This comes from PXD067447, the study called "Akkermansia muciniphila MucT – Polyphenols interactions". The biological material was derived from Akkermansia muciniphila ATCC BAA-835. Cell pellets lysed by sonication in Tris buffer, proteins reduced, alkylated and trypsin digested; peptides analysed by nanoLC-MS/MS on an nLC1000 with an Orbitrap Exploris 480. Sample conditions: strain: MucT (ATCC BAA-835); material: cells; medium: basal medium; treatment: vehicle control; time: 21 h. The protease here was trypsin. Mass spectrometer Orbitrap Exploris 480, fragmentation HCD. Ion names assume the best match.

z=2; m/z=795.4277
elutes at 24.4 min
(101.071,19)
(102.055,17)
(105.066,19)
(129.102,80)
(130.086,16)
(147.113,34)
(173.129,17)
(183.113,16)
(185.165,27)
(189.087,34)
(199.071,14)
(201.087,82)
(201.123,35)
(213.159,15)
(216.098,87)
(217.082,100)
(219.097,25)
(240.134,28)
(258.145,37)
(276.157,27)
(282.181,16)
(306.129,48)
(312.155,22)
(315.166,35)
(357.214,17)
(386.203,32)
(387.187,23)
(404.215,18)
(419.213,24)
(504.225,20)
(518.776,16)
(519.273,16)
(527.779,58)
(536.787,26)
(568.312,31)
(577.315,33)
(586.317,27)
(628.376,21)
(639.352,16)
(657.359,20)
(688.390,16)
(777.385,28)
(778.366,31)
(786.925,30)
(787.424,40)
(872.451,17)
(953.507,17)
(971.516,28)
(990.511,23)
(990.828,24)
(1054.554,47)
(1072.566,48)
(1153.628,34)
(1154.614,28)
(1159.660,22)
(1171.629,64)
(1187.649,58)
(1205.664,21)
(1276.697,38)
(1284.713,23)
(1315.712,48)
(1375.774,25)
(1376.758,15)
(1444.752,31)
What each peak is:
219.097: y2 +EA
306.129: y3 +S
419.213: y4 +L
258.145: b2 +EK
357.214: b3 +V
586.317: b5 +TQ
657.359: b6 +A
386.203: b8++ +GG
872.451: b9 +T
971.516: b10 +V
1072.566: b11 +T
536.787: b11++
1171.629: b12 +V
1284.713: b13 +L
201.087: y2-H2O
240.134: b2-H2O
568.312: b5-H2O
639.352: b6-H2O
953.507: b10-H2O
1054.554: b11-H2O
527.779: b11-H2O++
1153.628: b12-H2O
1154.614: b12-NH3
577.315: b12-H2O++
102.055: a1
173.129: internal-VT-CO
183.113: internal-VT-H2O
185.165: internal-VL-CO
189.087: internal-SE-CO
199.071: internal-SE-H2O
201.123: internal-VT
213.159: internal-VL
216.098: internal-GGT
217.082: internal-SE
315.166: internal-GGTV
101.071: Imm-Q
Peptide candidates:
#1 EKVTQAGGTVTVLSEA - 90%
Modifications: none; Molecular formula: C67H116N18O26; Bonds covered: 11 of 15; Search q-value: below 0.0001; Protein: Large ribosomal subunit protein uL15 (rplO, B2UQM8); Measured neutral mass: 1588.841 Da; Residues whose order the peaks leave open: E1-K2, T4-Q5, E15-A16